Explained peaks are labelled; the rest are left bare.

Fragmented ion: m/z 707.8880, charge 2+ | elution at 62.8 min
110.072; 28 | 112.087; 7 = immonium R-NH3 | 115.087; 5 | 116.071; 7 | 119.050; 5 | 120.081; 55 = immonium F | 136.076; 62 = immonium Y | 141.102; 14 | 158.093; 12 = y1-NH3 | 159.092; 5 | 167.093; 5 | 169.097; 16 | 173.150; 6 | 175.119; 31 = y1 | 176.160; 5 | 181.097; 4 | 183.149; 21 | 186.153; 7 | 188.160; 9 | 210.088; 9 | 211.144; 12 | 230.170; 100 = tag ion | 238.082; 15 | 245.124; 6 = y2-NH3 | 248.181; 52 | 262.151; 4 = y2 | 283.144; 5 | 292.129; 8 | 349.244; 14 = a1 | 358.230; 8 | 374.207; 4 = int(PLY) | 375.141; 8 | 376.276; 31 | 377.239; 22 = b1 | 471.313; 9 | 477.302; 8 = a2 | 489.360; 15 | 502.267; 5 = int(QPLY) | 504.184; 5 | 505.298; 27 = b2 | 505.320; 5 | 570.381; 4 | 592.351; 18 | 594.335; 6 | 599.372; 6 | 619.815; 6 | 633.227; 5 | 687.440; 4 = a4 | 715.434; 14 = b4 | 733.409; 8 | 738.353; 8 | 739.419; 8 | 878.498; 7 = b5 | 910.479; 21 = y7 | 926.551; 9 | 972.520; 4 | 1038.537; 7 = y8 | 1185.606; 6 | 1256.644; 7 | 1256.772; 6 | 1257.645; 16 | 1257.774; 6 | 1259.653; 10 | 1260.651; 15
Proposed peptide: (tmt)-FQPLYQFSR
Confidence: secure
Mods: a TMT 6/10/11-plex tag on the N-terminus
Monoisotopic mass: 1413.7608 Da
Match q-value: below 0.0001

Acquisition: Sample from Synechococcus elongatus PCC 7942 = FACHB-805. Sample conditions: strain: PCC 7942. Enzyme used for proteolysis: trypsin. The peptides were measured on Q Exactive HF.